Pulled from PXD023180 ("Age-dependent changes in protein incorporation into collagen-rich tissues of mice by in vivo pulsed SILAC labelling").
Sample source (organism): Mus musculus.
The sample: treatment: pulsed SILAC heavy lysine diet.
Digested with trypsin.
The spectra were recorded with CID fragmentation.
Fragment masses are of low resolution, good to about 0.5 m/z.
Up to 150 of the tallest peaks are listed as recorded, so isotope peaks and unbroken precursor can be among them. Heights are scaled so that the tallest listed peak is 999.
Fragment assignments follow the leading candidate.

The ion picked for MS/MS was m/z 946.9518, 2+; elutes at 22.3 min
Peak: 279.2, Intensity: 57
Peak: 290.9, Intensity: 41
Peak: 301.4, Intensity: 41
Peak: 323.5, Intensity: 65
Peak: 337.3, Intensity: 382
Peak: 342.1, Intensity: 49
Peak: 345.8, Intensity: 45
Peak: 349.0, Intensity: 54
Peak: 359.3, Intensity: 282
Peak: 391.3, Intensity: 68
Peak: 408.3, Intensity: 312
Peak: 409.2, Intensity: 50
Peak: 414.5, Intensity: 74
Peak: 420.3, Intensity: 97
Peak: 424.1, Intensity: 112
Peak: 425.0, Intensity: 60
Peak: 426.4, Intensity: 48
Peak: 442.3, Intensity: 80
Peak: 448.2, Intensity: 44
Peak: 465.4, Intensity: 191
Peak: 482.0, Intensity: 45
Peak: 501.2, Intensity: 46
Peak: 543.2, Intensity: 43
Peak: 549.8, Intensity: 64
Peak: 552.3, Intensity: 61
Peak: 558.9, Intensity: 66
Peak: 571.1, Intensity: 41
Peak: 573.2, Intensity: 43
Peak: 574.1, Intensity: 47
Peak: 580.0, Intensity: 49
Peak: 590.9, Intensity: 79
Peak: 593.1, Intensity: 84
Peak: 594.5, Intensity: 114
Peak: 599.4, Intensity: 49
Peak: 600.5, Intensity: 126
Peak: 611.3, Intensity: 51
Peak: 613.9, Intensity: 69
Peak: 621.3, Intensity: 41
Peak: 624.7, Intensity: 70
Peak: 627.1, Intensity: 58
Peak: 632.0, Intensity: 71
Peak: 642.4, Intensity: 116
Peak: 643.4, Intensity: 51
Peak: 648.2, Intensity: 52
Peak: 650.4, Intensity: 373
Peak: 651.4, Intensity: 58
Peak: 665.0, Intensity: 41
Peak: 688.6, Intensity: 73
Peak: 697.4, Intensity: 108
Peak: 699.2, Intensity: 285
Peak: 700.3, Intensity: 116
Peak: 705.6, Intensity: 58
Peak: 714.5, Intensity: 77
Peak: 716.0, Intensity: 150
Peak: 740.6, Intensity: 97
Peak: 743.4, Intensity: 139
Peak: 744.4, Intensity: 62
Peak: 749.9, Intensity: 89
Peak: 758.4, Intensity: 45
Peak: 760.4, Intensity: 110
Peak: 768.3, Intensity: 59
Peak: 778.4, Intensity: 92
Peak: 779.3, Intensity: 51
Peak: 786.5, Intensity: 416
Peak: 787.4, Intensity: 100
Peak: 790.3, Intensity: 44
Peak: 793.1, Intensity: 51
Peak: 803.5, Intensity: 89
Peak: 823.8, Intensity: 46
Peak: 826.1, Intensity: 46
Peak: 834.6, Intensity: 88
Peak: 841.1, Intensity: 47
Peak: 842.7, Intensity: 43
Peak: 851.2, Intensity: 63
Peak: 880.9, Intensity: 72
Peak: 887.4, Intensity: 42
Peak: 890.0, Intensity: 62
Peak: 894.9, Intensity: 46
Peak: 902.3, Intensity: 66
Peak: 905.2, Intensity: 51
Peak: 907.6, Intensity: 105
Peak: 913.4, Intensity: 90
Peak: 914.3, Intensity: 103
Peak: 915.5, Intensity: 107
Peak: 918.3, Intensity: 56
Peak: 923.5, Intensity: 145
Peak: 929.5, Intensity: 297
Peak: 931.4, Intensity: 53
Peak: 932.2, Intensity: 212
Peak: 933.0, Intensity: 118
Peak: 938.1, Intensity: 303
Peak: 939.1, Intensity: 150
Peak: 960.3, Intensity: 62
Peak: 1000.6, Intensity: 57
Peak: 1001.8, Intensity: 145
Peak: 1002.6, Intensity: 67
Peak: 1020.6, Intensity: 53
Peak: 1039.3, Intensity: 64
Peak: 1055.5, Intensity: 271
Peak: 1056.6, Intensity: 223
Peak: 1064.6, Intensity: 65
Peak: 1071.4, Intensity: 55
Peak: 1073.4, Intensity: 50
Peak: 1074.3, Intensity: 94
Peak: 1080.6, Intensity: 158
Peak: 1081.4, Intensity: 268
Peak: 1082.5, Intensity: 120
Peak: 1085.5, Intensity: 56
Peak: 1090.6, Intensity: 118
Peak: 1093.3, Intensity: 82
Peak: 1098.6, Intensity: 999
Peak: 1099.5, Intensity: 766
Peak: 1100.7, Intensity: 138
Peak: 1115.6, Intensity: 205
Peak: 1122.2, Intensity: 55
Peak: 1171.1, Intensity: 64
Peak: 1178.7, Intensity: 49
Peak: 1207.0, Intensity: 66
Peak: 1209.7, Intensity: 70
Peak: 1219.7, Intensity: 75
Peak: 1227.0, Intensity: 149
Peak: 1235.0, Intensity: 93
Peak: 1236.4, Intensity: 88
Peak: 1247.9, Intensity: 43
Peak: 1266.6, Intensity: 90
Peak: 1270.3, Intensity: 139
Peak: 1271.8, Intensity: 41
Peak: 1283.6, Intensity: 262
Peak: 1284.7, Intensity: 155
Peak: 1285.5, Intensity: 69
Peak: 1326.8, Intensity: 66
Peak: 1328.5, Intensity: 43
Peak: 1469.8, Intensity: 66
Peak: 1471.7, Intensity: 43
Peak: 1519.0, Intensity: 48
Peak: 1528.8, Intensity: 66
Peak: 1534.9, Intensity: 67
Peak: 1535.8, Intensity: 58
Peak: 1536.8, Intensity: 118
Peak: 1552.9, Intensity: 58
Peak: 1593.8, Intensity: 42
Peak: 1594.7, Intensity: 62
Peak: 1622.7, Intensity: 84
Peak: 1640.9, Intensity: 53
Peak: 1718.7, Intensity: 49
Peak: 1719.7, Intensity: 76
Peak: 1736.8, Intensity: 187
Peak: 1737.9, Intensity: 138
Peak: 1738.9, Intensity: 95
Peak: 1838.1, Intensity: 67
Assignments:
- 1098.6: y11-NH3
- 1099.5: y11-NH3 13C
- 786.5: y8-NH3
- 337.3: b3
- 650.4: b7
- 408.3: b4
- 938.1: precursor-H2O++
- 359.3: y3
- 1283.6: y13-NH3
- 1115.6: y11
- 465.4: b5
- 1284.7: y13-NH3 13C
- 743.4: y15++
- 1090.6: b11
- 760.4: b8-H2O
- 787.4: y8-NH3 13C
- 778.4: b8
- 803.5: y8
- 593.1: b6
- 391.3: b4-NH3
- 1534.9: b16
- 651.4: b7 13C
- 1535.8: b16 13C
- 1000.6: y10-H2O
- 931.4: y9
- 779.3: b8 13C
- 409.2: b4 13C
- 1718.7: b18
- 448.2: b5-NH3
ID: [Gln->pyro-Glu]-QPQAGQGQPSQSGSGRSPR
Reliability: 99%
Other possibilities: none
Modified residues: cyclisation to pyroglutamate on the N-terminus; Elemental formula: C75H121N29O29; Calculated mass: 1891.8885 Da; Intensity explained: 37%; Bonds covered: 10 of 18; Source protein: Filaggrin-2 (Flg2, Q2VIS4); Precursor neutral mass: 1891.889 Da; Order not shown by the fragments: Q1-Q3, P9-S10, S12-R16, S17-P18